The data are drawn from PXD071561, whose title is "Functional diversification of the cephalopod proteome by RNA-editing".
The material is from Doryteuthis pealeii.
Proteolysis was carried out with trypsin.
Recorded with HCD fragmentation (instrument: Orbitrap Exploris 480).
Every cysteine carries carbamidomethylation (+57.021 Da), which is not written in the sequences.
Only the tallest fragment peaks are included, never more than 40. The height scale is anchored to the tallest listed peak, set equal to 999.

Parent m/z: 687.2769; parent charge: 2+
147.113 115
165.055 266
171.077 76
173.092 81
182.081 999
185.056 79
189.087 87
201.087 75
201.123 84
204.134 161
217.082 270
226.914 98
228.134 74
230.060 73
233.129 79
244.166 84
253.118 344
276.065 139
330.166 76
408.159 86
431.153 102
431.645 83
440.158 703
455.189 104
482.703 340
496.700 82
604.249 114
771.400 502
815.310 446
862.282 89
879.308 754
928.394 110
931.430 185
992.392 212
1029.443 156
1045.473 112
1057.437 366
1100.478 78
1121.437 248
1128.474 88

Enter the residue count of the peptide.
It has 11 residues.

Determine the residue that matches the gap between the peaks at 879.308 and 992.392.
For a gap of 113.084, the match is leucine or isoleucine (L/I), with residue mass 113.084.

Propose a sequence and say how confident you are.
CDQM(+15.99)RGDIEAY
Est. probability: 99%

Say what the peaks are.
y1	182.081
b7	879.308
b7^2	440.158
b7-CH4SO	815.310
b9-CH4SO	1057.437
y2	253.118
b9	1121.437
b8	992.392
b2	276.065
b8-CH4SO	928.394
b7-H2O^2	431.153
b7-NH3	862.282
b10-CH4SO	1128.474
b7-NH3^2	431.645
b8^2	496.700
internal EA-CO	173.092
internal EA	201.087

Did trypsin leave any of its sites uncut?
1, on the C-terminal side of R5.

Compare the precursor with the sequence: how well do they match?
Using the theoretical m/z of 687.2767, one obtains an error of +0.4 ppm.

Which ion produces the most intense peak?
That's y1 at m/z 182.081, in other words the last residue (Y), charge 1+.

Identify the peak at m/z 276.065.
Peak m/z 276.065 -> b2: the first 2 residues (CD), charge 1+.